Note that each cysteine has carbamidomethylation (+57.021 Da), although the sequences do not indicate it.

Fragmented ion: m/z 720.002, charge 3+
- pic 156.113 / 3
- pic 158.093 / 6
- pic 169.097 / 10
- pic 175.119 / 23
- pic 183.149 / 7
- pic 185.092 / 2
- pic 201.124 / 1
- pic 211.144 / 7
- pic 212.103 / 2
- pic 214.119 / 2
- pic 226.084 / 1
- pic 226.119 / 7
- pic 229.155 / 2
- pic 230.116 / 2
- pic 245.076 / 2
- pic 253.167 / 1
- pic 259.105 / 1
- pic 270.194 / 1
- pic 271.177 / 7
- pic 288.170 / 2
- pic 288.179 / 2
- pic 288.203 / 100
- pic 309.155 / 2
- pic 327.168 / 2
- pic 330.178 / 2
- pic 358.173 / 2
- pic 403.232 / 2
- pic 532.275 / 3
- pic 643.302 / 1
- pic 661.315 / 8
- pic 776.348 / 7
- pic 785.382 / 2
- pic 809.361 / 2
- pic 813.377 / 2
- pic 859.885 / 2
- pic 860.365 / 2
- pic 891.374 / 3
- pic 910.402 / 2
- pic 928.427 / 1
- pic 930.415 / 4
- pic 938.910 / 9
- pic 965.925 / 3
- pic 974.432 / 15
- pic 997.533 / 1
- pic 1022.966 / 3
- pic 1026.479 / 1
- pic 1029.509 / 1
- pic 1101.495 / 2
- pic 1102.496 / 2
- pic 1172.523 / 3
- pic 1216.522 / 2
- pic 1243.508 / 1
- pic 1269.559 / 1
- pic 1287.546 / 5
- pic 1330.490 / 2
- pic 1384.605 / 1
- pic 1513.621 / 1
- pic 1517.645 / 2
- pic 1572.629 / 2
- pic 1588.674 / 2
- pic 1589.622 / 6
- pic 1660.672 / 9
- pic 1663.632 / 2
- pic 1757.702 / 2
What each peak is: nothing assigned
Assignment: unknown

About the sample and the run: Protease: trypsin. Peptides were fragmented with HCD.